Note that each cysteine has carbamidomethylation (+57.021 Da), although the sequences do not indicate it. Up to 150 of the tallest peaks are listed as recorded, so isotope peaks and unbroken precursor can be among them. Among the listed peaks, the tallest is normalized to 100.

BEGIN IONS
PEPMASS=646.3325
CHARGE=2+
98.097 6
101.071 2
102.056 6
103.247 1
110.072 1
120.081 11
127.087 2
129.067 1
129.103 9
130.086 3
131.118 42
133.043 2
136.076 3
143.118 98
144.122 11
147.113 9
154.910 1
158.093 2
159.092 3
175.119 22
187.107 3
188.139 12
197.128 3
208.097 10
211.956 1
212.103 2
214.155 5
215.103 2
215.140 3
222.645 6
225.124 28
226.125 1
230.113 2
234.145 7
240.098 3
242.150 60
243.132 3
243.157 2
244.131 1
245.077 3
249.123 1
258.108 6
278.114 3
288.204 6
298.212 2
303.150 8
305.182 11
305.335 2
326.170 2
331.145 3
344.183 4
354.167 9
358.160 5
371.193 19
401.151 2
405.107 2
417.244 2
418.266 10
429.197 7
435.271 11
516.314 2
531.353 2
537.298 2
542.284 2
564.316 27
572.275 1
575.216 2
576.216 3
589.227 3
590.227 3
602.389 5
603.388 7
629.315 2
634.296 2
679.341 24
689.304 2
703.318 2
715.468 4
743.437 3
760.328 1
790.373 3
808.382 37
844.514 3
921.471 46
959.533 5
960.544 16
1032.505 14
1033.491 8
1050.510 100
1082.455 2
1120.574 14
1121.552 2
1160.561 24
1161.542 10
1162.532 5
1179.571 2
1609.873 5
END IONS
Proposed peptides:
- LQELEDEFLR | firm, 99%
PTMs: none; Calculated mass: 1290.6456 Da; Bond coverage: 8 of 9; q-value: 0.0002; Neutral mass: 1290.650 Da; Specificity: one end was not made by the enzyme; Order taken from the database: L1-Q2
Peak identities:
- 1050.51: y8
- 242.15: b2
- 921.47: y7
- 808.38: y6
- 225.12: b2-NH3
- 564.32: y4
- 679.34: y5
- 1160.56: y9-H2O
- 175.12: y1
- 371.19: b3
- 1032.51: y8-H2O
- 435.27: y3
- 120.08: imm(F)
- 1161.54: y9-NH3
- 354.17: b3-NH3
- 1033.49: y8-NH3
- 258.11: int QE
- 288.20: y2
- 102.06: imm(E)
- 358.16: int LED
- 214.16: a2
- 243.13: int EL
- 215.14: int EL-CO
- 240.10: int QE-H2O
- 790.37: y6-H2O
- 245.08: int ED
- 230.11: int QE-CO
- 158.09: y1-NH3
- 101.07: imm(Q)
- 226.13: b2-NH3 isotope

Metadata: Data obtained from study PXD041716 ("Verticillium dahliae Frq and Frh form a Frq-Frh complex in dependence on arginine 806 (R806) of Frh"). The biological material was derived from Verticillium dahliae JR2. Experimental condition: strain: JR2; material: mycelium; medium: simulated xylem medium; time: 2 days; extract: GFP pull-down eluate. Digestion protease: trypsin. Instrument | Q Exactive HF. Charge deconvolution was applied to those fragments whose charge was readable.